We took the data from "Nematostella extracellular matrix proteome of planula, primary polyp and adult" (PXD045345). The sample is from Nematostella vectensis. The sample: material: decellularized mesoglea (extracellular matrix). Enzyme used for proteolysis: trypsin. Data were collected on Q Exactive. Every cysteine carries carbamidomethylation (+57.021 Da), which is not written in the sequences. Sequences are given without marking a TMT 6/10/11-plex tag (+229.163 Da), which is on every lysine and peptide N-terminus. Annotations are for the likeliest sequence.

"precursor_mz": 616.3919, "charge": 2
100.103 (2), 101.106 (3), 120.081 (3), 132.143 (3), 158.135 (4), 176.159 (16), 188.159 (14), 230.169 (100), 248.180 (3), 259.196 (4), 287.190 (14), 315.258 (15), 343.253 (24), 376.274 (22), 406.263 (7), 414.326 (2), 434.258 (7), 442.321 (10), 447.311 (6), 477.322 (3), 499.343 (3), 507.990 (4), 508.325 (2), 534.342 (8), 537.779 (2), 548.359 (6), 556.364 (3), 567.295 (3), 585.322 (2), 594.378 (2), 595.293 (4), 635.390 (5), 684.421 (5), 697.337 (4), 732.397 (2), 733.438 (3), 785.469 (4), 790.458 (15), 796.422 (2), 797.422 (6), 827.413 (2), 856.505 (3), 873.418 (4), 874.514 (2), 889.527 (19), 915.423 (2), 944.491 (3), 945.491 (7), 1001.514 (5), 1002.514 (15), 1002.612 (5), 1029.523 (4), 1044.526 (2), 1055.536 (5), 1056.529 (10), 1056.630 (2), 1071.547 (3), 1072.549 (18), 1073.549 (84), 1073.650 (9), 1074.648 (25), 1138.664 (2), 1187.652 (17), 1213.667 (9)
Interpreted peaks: 376.27: y1 | 447.31: y2 | 548.36: y3 | 733.44: y5 | 790.46: y6 | 889.53: y7 | 343.25: b1 | 442.32: b2 | 499.34: b3 | 556.36: b4 | 684.42: b5 | 785.47: b6 | 856.51: b7 | 315.26: a1 | 414.33: a2 | 230.17: whole tag
Ranking:
1. IVGGQTAK | 99%
Mods: only the fixed ones | Monoisotopic mass: 1230.7702 Da | Mass error: -0.7 ppm | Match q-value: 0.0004 | Protein: Peptidase S1 domain-containing protein (NEMVEDRAFT_v1g85993, A7RLC0) | Protein's organism: Nematostella vectensis | Residues whose order the peaks leave open: none